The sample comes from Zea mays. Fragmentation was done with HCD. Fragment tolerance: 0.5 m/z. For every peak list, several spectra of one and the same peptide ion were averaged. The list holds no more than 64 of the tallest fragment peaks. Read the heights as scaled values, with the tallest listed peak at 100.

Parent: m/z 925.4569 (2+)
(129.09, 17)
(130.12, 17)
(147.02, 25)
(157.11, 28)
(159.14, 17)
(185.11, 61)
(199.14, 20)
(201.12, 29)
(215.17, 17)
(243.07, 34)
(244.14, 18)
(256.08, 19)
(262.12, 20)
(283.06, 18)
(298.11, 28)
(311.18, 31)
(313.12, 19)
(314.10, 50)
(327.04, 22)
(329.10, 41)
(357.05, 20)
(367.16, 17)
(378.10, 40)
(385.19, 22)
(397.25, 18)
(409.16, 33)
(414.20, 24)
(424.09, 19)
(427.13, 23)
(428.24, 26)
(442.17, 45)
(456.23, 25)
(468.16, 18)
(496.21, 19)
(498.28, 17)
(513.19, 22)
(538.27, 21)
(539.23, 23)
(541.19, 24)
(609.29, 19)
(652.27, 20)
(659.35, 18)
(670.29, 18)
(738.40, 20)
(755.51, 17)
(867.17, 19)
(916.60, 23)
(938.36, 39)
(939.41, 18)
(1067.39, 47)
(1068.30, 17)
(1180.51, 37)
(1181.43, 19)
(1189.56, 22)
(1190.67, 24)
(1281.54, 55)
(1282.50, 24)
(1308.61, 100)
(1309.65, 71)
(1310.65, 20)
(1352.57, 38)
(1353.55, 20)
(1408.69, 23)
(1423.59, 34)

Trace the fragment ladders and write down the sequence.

Since the precursor at m/z 925.4569 has charge 2+, its neutral mass is 1848.899 Da.

Here is the y series, read from the C-terminus and starting from water plus a proton (19.018):
y1 147.02: +128.00 = K/Q
y2 262.12: +115.10 = D
y3 409.16: +147.04 = F
y4 538.27: +129.11 = E
y5 609.29: +71.02 = A
y6 738.40: +129.11 = E
y8 938.36: +199.96 = a gap that fits A + E, or C + P, or L/I + S, or T + V (order open)
y9 1067.39: +129.03 = E
y10 1180.51: +113.12 = L/I
y11 1281.54: +101.03 = T
y12 1352.57: +71.03 = A
y13 1423.59: +71.02 = A
Interval from the last y ion to the full peptide (MH+): 426.32 = a gap that this step does not resolve

b series | from N-terminus | start H+ (1.007):
b2 185.11: +184.10 = a gap that fits A + L/I, or P + S (order open)
b3 298.11: +113.00 = L/I
b4 427.13: +129.02 = E
b5 498.28: +71.15 = A
b7 670.29: +172.01 = a gap that fits A + T, or D + G (order open)

So far the sequence reads <gap 184.10>LEAATLE<gap 199.96>EAEFD(K/Q), with masses in place of the unread parts. L is written for L/I.

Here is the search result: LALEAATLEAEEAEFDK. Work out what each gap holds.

LA accounts for the 184.10 gap (calc. 184.121).
AE accounts for the 199.96 gap (calc. 200.080).
Whole peptide: calculated 1848.899 Da, measured 1848.899.

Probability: 99%
Ion assignments:
mz,ion
129.09,y1-H2O
130.12,y1-NH3
147.02,y1
157.11,a2
185.11,b2
262.12,y2
298.11,b3
409.16,y3
427.13,b4
498.28,b5
538.27,y4
541.19,a6
609.29,y5
652.27,b7-H2O
670.29,b7
738.40,y6
916.60,precursor-H2O²⁺
938.36,y8
939.41,y8 isotope
1067.39,y9
1068.30,y9 isotope
1180.51,y10
1181.43,y10 isotope
1281.54,y11
1282.50,y11 isotope
1352.57,y12
1353.55,y12 isotope
1423.59,y13